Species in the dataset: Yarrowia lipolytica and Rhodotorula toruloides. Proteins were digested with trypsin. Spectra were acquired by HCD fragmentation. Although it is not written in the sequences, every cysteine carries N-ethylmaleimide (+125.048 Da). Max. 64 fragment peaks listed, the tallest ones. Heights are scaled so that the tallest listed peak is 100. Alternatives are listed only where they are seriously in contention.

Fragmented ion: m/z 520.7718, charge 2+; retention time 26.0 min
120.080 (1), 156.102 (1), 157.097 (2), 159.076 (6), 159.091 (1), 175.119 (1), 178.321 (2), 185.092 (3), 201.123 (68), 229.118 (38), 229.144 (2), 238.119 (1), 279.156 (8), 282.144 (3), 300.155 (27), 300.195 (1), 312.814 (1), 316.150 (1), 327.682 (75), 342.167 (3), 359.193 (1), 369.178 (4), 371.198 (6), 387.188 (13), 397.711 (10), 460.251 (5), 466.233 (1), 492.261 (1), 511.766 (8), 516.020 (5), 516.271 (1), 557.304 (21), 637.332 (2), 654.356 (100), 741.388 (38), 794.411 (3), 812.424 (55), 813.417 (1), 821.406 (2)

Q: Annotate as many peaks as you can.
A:
y1 +R 175.119
y4 +PST 460.251
y5 +P 557.304
y5^2 279.156
y6 +P 654.356
y6^2 327.682
y7 +S 741.388
y7^2 371.198
y8 +A 812.424
b2 +DI 229.118
b3 +A 300.155
b4 +S 387.188
y6-17 637.332
y8-18 794.411
y8-18^2 397.711
b3-18 282.144
b4-18 369.178
b5-18 466.233
a2 201.123
a4 359.193
prec-18^2 511.766
internal SP-28 157.097
internal AS 159.076
internal SP 185.092

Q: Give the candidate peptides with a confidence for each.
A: DIASPPPSTR
Probability correct: 0.99